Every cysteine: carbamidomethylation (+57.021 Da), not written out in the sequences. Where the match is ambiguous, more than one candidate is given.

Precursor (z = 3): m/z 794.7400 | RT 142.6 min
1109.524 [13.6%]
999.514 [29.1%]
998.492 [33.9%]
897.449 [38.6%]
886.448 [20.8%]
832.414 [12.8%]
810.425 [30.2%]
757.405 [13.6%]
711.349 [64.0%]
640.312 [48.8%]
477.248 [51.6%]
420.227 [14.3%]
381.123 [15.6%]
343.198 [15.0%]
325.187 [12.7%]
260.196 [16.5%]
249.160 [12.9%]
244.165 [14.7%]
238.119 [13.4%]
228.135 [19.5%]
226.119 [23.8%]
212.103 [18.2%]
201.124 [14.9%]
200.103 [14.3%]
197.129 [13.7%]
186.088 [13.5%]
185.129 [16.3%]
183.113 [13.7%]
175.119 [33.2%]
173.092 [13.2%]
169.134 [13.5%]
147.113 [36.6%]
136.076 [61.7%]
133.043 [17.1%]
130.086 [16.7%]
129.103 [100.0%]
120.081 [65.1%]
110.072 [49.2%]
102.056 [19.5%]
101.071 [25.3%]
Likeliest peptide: DKVLTAEELNAAQTSVAYGCIK at M+1, good, 90%
Share of listed intensity explained: 67%
Bonds covered: 11 of 21
Taxon: Homo sapiens
Order not shown by the fragments: D1-V3, L4-E7, L9-Q13, S15-V16
Ion assignments:
mz,ion
147.113,y1
260.196,y2
420.227,y3
477.248,y4
640.312,y5
711.349,y6
897.449,y8
998.492,y9
343.198,b3
757.405,b7
886.448,b8
129.103,y1-H2O
130.086,y1-NH3
1109.524,y10-NH3
226.119,b2-H2O
325.187,b3-H2O
173.092,int TA
186.088,int NA
200.103,int AQ
228.135,int LN
381.123,int YGC
101.071,Imm-Q
102.056,Imm-E
133.043,Imm-C(cam)
136.076,Imm-Y

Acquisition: The sample under study is from Homo sapiens. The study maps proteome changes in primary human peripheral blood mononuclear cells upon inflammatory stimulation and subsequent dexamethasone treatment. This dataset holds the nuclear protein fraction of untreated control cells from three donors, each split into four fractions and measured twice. Recorded for this sample: material: peripheral blood mononuclear cells; treatment: untreated control; extract: nuclear proteins; method: Q Exactive LC-MS/MS. The peptides result from digestion with trypsin. Precursors were fragmented using HCD.